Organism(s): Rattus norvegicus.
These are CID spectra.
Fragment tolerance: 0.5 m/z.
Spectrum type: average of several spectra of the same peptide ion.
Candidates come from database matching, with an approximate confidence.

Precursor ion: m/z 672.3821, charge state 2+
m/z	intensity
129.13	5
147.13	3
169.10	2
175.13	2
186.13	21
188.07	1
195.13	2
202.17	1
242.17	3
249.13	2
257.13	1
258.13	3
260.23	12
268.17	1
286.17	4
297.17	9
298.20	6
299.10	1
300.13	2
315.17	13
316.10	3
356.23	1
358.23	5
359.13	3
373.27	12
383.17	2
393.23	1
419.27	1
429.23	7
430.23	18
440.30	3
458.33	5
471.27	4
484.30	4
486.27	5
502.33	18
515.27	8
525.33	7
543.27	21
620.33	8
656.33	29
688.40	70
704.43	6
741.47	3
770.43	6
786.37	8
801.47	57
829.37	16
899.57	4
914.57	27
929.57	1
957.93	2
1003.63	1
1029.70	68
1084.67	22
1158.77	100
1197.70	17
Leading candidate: GKEDLIWEILK
ID confidence: very strong, 99%
Next best: none in contention
Modified residues: none
Molecular formula: C63H102N14O18
Monoisotopic mass: 1342.7497 Da
Matched intensity: 82%
Backbone bonds with an ion: 9 of 10
Protein: Serotransferrin (Tf, P12346)
Location: 277-287
Species: Rattus norvegicus
Assigned peaks: y1-H2O+ at 129.13, y1+ at 147.13, b2-NH3+ at 169.10, b2+ at 186.13, y2-H2O+ at 242.17, y2+ at 260.23, b3-H2O+ at 297.17, b3+ at 315.17, y3+ at 373.27, b4+ at 430.23, y4-H2O+ at 484.30, b8++ at 486.27, y4+ at 502.33, y8++ or a5+ at 515.27, b5-H2O+ at 525.33, b5+ at 543.27, b6+ at 656.33, y5+ at 688.40, y6+ at 801.47, y7+ at 914.57, y8+ at 1029.70, b9+ at 1084.67, y9+ at 1158.77, b10+ at 1197.70